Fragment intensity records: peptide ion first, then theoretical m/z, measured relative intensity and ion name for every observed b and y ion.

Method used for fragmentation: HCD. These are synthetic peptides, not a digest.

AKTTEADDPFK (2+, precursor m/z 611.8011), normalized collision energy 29
147.113: 12 y1 / 200.139: 57 b2 / 294.181: 6 y2 / 301.187: 11 b3 / 391.234: 85 y3 / 402.235: 4 b4 / 506.261: 11 y4 / 531.277: 4 b5
576.283: 16 y10++ / 602.314: 5 b6 / 621.288: 5 y5 / 692.325: 15 y6 / 717.341: 6 b7 / 821.368: 15 y7 / 832.368: 34 b8 / 922.415: 36 y8
1023.463: 100 y9 / 1076.490: 5 b10

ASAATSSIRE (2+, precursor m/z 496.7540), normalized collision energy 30
159.076: 30 b2 / 230.114: 23 b3 / 301.151: 12 b4 / 346.682: 7 y6++ / 402.198: 4 b5 / 504.278: 18 y4 / 591.310: 54 y5 / 692.357: 100 y6
763.394: 62 y7 / 834.432: 46 y8 / 921.464: 7 y9

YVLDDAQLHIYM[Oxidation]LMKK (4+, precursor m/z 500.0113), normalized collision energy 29
147.113: 8 y1 / 263.139: 28 b2 / 275.208: 3 y2 / 376.223: 1 b3 / 464.589: 1 y11+++ / 471.761: 2 y7++ / 491.250: 3 b4 / 502.932: 2 y12+++
540.291: 10 y8++ / 541.274: 5 y13+++ / 578.969: 17 y14+++ / 596.833: 12 y9++ / 606.277: 2 b5 / 660.862: 12 y10++ / 666.368: 6 y5 / 696.381: 26 y11++
753.894: 64 y12++ / 811.407: 100 y13++ / 829.431: 10 y6 / 867.950: 8 y14++ / 942.515: 6 y7 / 1079.574: 4 y8 / 1192.658: 2 y9

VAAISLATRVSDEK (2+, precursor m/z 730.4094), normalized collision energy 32
171.113: 40 b2 / 242.150: 80 b3 / 276.155: 40 y2 / 645.357: 40 y12++ / 680.875: 20 y13++ / 905.469: 40 y8 / 1018.553: 20 y9 / 1105.585: 100 y10
1184.663: 40 b12

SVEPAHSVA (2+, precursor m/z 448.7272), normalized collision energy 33
187.108: 100 b2 / 189.123: 2 y2 / 291.156: 3 y6++ / 316.150: 8 b3 / 413.214: 41 y4 / 484.251: 8 y5 / 581.304: 53 y6 / 621.299: 14 b6
708.331: 2 b7 / 710.347: 22 y7

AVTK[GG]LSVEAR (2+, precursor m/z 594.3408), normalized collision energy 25
171.113: 13 b2 / 175.119: 4 y1 / 246.156: 12 y2 / 272.160: 6 b3 / 375.199: 13 y3 / 458.764: 12 y7++ / 474.267: 8 y4 / 509.288: 100 y8++
514.298: 8 b4 / 558.822: 6 y9++ / 561.299: 41 y5 / 627.382: 14 b5 / 674.383: 47 y6 / 714.414: 4 b6 / 813.483: 6 b7 / 916.521: 14 y7
942.525: 5 b8 / 1017.569: 27 y8